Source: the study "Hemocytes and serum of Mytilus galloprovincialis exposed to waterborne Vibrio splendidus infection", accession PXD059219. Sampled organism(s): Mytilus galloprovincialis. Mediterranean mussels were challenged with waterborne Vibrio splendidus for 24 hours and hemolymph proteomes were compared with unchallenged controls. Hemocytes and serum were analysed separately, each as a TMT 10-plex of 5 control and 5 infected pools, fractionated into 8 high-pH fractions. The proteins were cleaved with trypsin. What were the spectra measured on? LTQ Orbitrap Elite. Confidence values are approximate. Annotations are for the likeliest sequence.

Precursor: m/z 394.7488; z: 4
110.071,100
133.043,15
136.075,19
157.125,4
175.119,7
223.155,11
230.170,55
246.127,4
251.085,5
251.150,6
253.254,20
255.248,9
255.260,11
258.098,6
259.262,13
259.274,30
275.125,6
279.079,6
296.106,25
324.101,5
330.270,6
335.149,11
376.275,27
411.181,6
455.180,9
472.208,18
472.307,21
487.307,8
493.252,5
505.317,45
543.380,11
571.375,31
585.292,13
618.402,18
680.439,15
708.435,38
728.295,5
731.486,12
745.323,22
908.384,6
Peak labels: y(1) at 376.275, y(2) at 505.317, y(3) at 618.402, y(4) at 731.486, b(2) at 472.307, b(3) at 571.375, b(4) at 708.435, y(2)-H2O at 487.307, a(1) at 330.270, a(3) at 543.380, a(4) at 680.439, internal-HI-CO at 223.155, internal-HI at 251.150, internal-HH at 275.125, immonium H at 110.071, tag ion at 230.170
Putative peptide: K[+229.1629]NVHHIIEK[+229.1629] (0.85); alternatively [+229.1629]-KNVHHIIEK[+229.1629] (0.15)
The fragments leave the site open.
Monoisotopic mass: 1574.9662 Da
Error: -0.1 ppm
Matched intensity: 60%
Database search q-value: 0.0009
Protein match: C1q domain-containing protein (MGAL_10B068460, A0A8B6BRR3)
Protein positions: 61-69